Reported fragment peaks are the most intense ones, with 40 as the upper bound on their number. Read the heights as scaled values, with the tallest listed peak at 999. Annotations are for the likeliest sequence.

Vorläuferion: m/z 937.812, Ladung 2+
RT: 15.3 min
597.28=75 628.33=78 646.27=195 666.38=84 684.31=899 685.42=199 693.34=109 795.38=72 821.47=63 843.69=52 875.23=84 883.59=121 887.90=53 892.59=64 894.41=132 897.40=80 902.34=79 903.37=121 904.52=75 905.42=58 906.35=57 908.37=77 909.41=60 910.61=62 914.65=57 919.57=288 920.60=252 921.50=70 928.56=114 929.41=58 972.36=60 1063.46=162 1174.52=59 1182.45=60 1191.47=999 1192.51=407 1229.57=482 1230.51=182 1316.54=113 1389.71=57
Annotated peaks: 684.31 is y5, 972.36 is y7, 1229.57 is y9, 1316.54 is y10, 646.27 is b5, 903.37 is b7, 1063.46 is b8, 1191.47 is b9, 1389.71 is b11, 666.38 is y5-H2O, 795.38 is y6-NH3, 628.33 is b5-H2O, 1174.52 is b9-NH3, 685.42 is y5 iso1, 904.52 is b7 iso1, 1192.51 is b9 iso1, 1230.51 is y9 iso1
Possible peptides:
* THC[Carbamidomethyl]C[Carbamidomethyl]SPC[Carbamidomethyl]C[Carbamidomethyl]QPTC[Carbamidomethyl]C[Trioxidation]R	35%
Neutral mass: 1873.609 Da

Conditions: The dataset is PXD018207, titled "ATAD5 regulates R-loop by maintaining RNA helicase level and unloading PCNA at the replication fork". Sample origin: Homo sapiens. The sample: strain: HEK293T; material: nuclear extract; extract: Strep-Tactin pull-down. Cleaved with trypsin. The instrument in this experiment was Orbitrap Fusion Lumos; ions were fragmented by CID. Fragment masses are of low resolution, good to about 0.5 m/z.